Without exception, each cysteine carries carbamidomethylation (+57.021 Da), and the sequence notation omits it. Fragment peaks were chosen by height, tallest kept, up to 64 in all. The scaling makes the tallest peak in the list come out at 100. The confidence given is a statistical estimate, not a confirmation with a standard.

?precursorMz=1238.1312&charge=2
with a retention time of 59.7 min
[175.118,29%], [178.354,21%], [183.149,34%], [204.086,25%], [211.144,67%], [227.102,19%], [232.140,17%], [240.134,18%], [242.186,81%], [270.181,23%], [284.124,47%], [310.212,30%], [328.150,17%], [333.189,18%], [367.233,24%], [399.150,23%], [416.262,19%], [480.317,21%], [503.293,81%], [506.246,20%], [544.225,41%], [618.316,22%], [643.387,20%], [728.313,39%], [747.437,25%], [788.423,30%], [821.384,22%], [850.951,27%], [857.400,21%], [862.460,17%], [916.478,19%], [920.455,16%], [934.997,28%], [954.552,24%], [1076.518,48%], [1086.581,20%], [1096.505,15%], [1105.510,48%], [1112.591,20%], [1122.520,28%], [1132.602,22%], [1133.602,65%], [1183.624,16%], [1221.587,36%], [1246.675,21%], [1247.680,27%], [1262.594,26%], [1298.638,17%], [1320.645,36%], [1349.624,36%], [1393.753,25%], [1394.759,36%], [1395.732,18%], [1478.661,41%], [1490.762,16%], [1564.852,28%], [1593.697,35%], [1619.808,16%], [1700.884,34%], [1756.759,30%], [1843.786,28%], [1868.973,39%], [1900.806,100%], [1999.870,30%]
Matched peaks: 175.118 y1 | 232.140 y2 | 416.262 y4 | 643.387 y7 | 1133.602 y12 | 1393.753 y14 | 1394.759 y14 isotope
Best candidate: SSLTSSGYEGLFLGGNYVAGVALGR
Confidence: probable, 90%
Other candidates: none found
Modified residues: none
Chemical formula: C110H171N29O36
Calculated mass: 2474.2442 Da
Precursor error: +1.5 ppm
Share of listed intensity explained: 11%
Cleavages seen: 6 of 24
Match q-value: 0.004
Order not shown by the fragments: S1-L11, F12-L13, G14-V18, A19-V21, A22-L23

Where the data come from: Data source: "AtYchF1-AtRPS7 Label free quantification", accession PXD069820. The sample analysed here came from Arabidopsis thaliana. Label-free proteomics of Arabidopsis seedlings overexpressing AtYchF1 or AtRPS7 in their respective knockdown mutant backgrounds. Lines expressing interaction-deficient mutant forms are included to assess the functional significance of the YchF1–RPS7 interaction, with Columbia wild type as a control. The sample: material: whole seedlings; time: 11 days old. Cleavage enzyme: trypsin. Fragmentation by HCD; spectra measured on Orbitrap Fusion Lumos.